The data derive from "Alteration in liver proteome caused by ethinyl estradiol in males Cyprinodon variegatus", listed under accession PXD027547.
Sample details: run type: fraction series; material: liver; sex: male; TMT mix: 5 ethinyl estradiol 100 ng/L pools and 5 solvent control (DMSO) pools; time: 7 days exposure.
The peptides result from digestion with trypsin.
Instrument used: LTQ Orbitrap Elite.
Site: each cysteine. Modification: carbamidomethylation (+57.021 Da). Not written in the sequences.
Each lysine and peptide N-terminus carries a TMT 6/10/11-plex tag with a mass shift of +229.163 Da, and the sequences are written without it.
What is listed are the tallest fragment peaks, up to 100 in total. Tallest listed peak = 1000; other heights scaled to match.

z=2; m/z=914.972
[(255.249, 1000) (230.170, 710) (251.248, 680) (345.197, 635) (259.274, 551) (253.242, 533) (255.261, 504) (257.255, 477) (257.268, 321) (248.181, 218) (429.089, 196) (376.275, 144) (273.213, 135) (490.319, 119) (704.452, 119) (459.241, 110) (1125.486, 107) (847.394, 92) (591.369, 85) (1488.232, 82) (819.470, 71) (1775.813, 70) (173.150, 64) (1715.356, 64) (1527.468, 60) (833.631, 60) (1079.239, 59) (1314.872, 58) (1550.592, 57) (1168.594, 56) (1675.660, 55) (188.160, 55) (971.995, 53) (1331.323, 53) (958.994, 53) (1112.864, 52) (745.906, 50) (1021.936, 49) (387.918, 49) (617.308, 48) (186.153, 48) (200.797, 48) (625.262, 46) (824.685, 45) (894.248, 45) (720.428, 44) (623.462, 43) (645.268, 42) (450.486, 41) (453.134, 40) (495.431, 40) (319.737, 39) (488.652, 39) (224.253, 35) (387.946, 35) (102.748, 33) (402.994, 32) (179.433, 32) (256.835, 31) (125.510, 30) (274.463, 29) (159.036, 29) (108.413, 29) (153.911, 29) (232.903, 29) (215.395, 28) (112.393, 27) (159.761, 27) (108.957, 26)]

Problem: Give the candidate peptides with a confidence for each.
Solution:
- N(deam)NASTEYDLTNK (98%)

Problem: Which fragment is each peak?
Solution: 230.170: intact tag | 345.197: b1 | 376.275: y1 | 459.241: b2 | 490.319: y2 | 591.369: y3 | 617.308: b4 | 704.452: y4 | 819.470: y5 | 847.394: b6 | 1125.486: b8

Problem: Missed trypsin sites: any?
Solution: No site was missed.